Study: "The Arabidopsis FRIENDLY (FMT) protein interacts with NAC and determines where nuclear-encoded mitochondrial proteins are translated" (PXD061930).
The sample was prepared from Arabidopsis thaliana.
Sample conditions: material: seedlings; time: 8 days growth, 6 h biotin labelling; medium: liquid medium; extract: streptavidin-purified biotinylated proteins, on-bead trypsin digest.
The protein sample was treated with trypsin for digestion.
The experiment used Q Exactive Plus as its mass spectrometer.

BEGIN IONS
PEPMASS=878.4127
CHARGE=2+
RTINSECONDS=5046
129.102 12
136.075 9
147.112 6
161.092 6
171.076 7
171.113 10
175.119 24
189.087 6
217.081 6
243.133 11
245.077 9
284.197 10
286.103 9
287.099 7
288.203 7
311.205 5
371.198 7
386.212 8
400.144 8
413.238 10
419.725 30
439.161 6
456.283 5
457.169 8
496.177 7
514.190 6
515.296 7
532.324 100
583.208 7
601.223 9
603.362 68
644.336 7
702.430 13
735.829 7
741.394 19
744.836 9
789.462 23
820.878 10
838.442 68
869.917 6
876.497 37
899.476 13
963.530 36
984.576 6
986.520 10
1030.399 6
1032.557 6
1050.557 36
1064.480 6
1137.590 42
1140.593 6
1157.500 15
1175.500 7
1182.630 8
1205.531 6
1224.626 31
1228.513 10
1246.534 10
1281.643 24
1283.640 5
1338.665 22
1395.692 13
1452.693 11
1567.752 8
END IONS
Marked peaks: a2 161.092; b2-H2O 171.076; int. VA 171.113; y1 175.119; b2 189.087; int. TD 217.081; b3-H2O 286.103; int. DGGG 287.099; y2 288.203; b5-H2O 400.144; b6-H2O 457.169; b7-H2O 514.190; y4-NH3 515.296; y4 532.324; b8-H2O 601.223; y5 603.362; y6 702.430; y7 789.462; y8 876.497; y9 963.530; y10-H2O 1032.557; y10 1050.557; y11 1137.590; y12 1224.626; y13 1281.643; y14 1338.665; y15 1395.692
Call: STDGGGGSSSSSSVAPFLR, probability 99%
PTMs: none
Elemental formula: C71H114N22O30
Theoretical neutral mass: 1754.8071 Da
Mass error: +2.1 ppm
Intensity explained: 59%
Bonds covered: 15 of 18
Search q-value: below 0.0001
Protein: Heat stress transcription factor A-8 (HSFA8, Q9S7U5)
Location: 4-22
Protein's organism: Arabidopsis thaliana
Precursor neutral mass: 1754.811 Da
Residues the ladder does not order: S1-T2, D3-G4, P16-F17